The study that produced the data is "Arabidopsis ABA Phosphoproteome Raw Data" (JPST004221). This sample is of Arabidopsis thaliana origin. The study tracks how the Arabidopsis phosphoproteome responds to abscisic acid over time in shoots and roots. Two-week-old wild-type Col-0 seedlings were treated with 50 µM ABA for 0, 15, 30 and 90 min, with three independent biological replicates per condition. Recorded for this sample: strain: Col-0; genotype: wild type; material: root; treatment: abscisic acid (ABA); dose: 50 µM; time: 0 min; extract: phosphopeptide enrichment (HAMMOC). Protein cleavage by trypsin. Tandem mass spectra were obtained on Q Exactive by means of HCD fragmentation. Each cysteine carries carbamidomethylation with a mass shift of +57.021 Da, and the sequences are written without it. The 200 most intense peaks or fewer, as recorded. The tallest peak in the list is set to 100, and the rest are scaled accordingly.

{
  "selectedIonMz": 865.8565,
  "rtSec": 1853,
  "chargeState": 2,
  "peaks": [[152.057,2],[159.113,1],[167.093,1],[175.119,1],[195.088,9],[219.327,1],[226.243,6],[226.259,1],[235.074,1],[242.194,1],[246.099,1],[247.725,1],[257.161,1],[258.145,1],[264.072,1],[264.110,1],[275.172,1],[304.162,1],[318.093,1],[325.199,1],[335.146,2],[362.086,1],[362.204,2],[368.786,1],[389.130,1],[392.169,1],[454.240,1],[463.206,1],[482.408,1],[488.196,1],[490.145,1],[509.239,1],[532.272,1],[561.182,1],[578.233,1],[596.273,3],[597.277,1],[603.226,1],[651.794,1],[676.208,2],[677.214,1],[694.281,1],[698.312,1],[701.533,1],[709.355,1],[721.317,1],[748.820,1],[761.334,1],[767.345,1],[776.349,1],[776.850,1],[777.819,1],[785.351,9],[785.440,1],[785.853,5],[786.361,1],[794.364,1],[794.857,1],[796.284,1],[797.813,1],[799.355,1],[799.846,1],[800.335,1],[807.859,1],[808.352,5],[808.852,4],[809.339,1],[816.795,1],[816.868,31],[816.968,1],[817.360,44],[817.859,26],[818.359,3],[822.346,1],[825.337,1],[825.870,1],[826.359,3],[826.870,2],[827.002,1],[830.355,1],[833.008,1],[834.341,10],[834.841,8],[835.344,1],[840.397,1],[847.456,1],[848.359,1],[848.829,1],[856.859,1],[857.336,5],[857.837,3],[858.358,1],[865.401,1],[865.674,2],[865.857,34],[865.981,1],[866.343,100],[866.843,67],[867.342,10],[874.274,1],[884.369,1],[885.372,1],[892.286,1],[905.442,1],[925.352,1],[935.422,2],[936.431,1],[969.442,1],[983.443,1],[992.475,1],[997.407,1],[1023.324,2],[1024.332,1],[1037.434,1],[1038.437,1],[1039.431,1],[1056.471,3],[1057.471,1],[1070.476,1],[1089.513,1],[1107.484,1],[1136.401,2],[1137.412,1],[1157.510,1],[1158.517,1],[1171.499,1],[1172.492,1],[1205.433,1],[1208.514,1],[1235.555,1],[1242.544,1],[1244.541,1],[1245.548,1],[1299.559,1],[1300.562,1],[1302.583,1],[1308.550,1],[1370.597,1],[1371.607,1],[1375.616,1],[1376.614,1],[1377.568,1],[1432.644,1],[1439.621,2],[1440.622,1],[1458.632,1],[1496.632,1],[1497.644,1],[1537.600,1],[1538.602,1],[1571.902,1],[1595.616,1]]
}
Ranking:
1. RVS(+79.97)EEDIQTCEER [high, 99%]
PTMs: phosphorylation on S3 | Molecular formula: C64H108N21O31PS | Intensity explained: 17% | Bonds covered: 6 of 12 | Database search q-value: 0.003 | Residues whose order the peaks leave open: R1-S3, E4-D6, T9-E11
Fragment matches: y1+ at 175.119; y2+ at 304.162; b3-H3PO4+ at 325.199; b4-H3PO4+ at 454.240; y5+ at 694.281; b6-H3PO4+ at 698.312; b6+ at 796.284; precursor-H3PO4++ at 816.868; y6+ at 822.346; precursor-H2O++ at 856.859; precursor-NH3++ at 857.336; precursor-NH3++ M+1 at 857.837; precursor++ at 865.857; y7+ at 935.422; y7+ M+1 at 936.431; b8+ at 1037.434; y10+ at 1308.550; y11-H3PO4+ at 1377.568; b12-H3PO4+ at 1458.632